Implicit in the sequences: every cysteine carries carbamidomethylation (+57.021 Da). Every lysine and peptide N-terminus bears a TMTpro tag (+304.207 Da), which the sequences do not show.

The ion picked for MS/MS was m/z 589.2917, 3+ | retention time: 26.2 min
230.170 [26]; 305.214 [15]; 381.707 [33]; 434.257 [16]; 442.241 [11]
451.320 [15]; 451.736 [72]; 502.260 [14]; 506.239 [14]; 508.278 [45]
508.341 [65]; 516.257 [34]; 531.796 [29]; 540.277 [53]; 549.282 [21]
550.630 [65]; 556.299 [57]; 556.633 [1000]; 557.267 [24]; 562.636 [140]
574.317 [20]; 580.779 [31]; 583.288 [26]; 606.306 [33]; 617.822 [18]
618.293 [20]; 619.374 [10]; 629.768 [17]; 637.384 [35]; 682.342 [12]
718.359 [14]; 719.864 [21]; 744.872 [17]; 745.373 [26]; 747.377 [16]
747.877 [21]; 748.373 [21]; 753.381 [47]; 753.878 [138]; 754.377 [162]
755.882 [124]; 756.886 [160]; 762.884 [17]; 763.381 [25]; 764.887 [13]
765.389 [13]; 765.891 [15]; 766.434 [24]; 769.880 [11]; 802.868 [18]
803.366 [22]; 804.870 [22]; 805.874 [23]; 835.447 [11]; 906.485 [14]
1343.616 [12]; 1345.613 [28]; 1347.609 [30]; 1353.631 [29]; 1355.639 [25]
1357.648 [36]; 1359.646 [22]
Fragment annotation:
parent-H3PO4 3+ 556.633
b6-H3PO4 2+ 451.736
y2 508.341
y3 637.384
b7-H3PO4 2+ 516.257
b4 2+ 381.707
b3 606.306
y7-H3PO4 2+ 531.796
parent-H2O 3+ 583.288
y4 766.434
y9-H3PO4 2+ 617.822
b8 2+ 629.768
b1 434.257
y1 451.320
intact tag 305.214
y6-H3PO4 906.485
y5-H3PO4 835.447
y3-H2O 619.374
Likeliest peptide: EGDRAS(ph)EEGK
Estimated confidence: 0.99
Modifications: phosphorylation on S6
Theoretical neutral mass: 1764.8541 Da
Intensity explained: 47%
Bond coverage: 7 of 9
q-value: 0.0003
Protein: E3 ubiquitin-protein ligase HUWE1 (HUWE1, Q7Z6Z7)
Residues: 2047-2056
Protein's organism: Homo sapiens

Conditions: Sample source (organism): Homo sapiens. Sample details: run type: fraction series; extract: Fe-NTA phosphopeptide enrichment; fraction: 7. Enzyme: trypsin. Measured on Orbitrap Ascend (HCD).